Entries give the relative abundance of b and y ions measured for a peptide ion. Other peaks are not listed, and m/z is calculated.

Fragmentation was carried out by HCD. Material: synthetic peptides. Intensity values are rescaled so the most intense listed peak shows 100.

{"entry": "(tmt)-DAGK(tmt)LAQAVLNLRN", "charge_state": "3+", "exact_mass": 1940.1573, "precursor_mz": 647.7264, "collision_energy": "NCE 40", "peaks": [[133.061,7,"y1"],[289.162,6,"y2"],[345.197,47,"b1"],[402.246,9,"y3"],[415.760,36,"b4++"],[472.302,30,"b5++"],[473.256,6,"b3"],[507.821,45,"b6++"],[516.289,5,"y4"],[571.850,74,"b7++"],[607.369,100,"b8++"],[629.373,11,"y5"],[656.903,61,"b9++"],[713.445,21,"b10++"],[728.441,8,"y6"],[734.962,2,"y11++"],[763.472,4,"y12++"],[770.467,20,"b11++"],[798.991,19,"y13++"],[799.478,30,"y7"],[827.009,11,"b12++"],[830.514,2,"b4"],[927.537,9,"y8"],[998.574,12,"y9"],[1014.635,1,"b6"],[1111.658,6,"y10"],[1312.799,1,"b9"]]}

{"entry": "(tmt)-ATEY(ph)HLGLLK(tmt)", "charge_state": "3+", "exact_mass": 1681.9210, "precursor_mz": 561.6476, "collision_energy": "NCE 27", "peaks": [[376.276,24,"y1"],[386.778,4,"y5++"],[455.308,4,"y6++"],[456.197,100,"b5++"],[489.360,31,"y2"],[512.739,62,"b6++"],[531.298,9,"b3"],[541.250,40,"b7++"],[576.823,15,"y7++"],[597.792,33,"b8++"],[602.444,14,"y3"],[654.334,13,"b9++"],[659.465,74,"y4"],[691.868,1,"y9++"],[772.549,16,"y5"],[774.327,4,"b4"],[911.386,8,"b5"]]}

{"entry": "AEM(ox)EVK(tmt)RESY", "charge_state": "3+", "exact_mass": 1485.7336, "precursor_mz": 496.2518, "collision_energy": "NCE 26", "peaks": [[182.081,5,"y1"],[201.087,15,"b2"],[348.122,3,"b3"],[456.261,10,"y5++"],[505.795,11,"y6++"],[554.257,5,"y4"],[570.317,36,"y7++"],[609.821,4,"b8++"],[643.834,100,"y8++"],[653.337,6,"b9++"],[708.356,19,"y9++"]]}

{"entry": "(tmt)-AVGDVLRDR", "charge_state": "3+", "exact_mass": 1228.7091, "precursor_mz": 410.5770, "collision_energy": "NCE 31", "peaks": [[175.119,24,"y1"],[280.169,3,"y4++"],[290.146,5,"y2"],[301.207,7,"b1"],[329.703,100,"y5++"],[387.217,2,"y6++"],[400.276,6,"b2"],[415.728,2,"y7++"],[457.297,8,"b3"],[465.262,7,"y8++"],[470.793,3,"b7++"],[528.306,20,"b8++"],[559.331,1,"y4"],[572.324,72,"b4"],[658.399,1,"y5"],[671.393,9,"b5"],[784.477,1,"b6"],[830.448,1,"y7"]]}

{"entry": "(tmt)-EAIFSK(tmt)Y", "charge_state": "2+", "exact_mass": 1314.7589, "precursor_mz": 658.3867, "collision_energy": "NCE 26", "peaks": [[359.213,50,"b1"],[430.250,33,"b2"],[543.334,54,"b3"],[567.850,100,"b6++"],[626.371,51,"y3"],[690.402,32,"b4"],[773.440,87,"y4"],[777.434,16,"b5"],[886.524,36,"y5"],[957.561,60,"y6"]]}

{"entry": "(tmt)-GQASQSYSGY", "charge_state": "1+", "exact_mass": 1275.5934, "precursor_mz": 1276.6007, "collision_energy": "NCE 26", "peaks": [[287.192,6,"b1"],[415.250,28,"b2"],[486.287,33,"b3"],[573.319,28,"b4"],[701.378,71,"b5"],[788.410,70,"b6"],[951.473,100,"b7"],[990.416,5,"y9"],[1038.505,92,"b8"],[1095.527,46,"b9"]]}

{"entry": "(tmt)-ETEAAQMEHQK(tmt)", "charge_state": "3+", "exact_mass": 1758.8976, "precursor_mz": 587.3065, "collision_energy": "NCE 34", "peaks": [[321.200,86,"y3++"],[359.213,8,"b1"],[376.276,69,"y1"],[385.722,10,"y4++"],[451.242,17,"y5++"],[460.260,3,"b2"],[504.334,100,"y2"],[515.271,6,"y6++"],[550.790,5,"y7++"],[586.308,5,"y8++"],[589.303,25,"b3"],[628.793,31,"b9++"],[641.393,70,"y3"],[660.340,54,"b4"],[692.822,22,"b10++"],[701.353,7,"y10++"],[731.377,57,"b5"],[770.436,33,"y4"],[859.436,71,"b6"],[901.476,16,"y5"],[990.476,20,"b7"],[1119.519,47,"b8"]]}

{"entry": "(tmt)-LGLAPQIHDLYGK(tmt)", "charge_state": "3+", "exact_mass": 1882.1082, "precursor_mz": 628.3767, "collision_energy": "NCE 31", "peaks": [[343.254,4,"b1"],[376.276,8,"y1"],[400.276,1,"b2"],[433.297,38,"y2"],[481.269,38,"y6++"],[513.360,6,"b3"],[530.329,22,"b8++"],[537.811,6,"y7++"],[584.397,48,"b4"],[587.843,100,"b9++"],[596.361,54,"y3"],[644.385,43,"b10++"],[650.367,13,"y9++"],[685.885,3,"y10++"],[709.445,37,"y4"],[725.916,13,"b11++"],[754.427,3,"b12++"],[770.938,5,"y12++"],[809.508,44,"b6"],[824.472,54,"y5"],[922.592,38,"b7"],[961.530,21,"y6"],[1074.615,3,"y7"],[1299.726,1,"y9"]]}

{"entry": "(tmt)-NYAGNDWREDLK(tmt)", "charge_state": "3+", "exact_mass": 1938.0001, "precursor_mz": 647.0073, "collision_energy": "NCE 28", "peaks": [[344.213,3,"b1"],[376.276,4,"y1"],[489.360,8,"y2"],[507.276,2,"b2"],[538.309,100,"y6++"],[578.314,2,"b3"],[603.796,1,"b8++"],[604.387,2,"y3"],[635.335,1,"b4"],[716.873,1,"y10++"],[725.831,6,"b10++"],[733.429,3,"y4"],[798.404,2,"y11++"],[864.405,27,"b6"]]}

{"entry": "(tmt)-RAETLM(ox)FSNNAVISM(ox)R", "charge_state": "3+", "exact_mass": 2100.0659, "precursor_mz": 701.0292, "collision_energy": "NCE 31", "peaks": [[175.119,45,"y1"],[293.679,18,"b3++"],[344.203,18,"b4++"],[400.745,27,"b5++"],[409.186,36,"y3"],[474.263,100,"b6++"],[522.270,64,"y4"],[547.797,45,"b7++"],[591.313,45,"b8++"],[621.339,45,"y5"],[648.334,55,"b9++"],[692.376,64,"y6"],[705.356,91,"b10++"],[740.874,100,"b11++"],[790.409,82,"b12++"],[800.483,27,"b5"],[806.419,27,"y7"],[846.951,27,"b13++"],[890.467,18,"b14++"],[920.462,36,"y8"],[947.518,27,"b6"],[1007.494,36,"y9"],[1094.587,9,"b7"],[1154.562,27,"y10"],[1181.619,9,"b8"]]}

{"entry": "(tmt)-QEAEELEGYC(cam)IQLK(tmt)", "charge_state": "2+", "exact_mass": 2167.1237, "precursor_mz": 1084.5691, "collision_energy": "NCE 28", "peaks": [[358.229,48,"b1"],[376.276,100,"y1"],[487.271,57,"b2"],[489.360,51,"y2"],[558.308,31,"b3"],[617.418,52,"y3"],[687.351,42,"b4"],[730.502,17,"y4"],[816.394,53,"b5"],[890.533,29,"y5"],[929.478,37,"b6"],[1053.596,11,"y6"],[1058.520,58,"b7"],[1110.618,45,"y7"],[1115.542,14,"b8"],[1239.661,17,"y8"],[1278.605,13,"b9"],[1352.745,11,"y9"],[1438.636,5,"b10"],[1481.787,7,"y10"],[1551.720,4,"b11"],[1610.830,3,"y11"],[1679.778,4,"b12"],[1810.909,3,"y13"]]}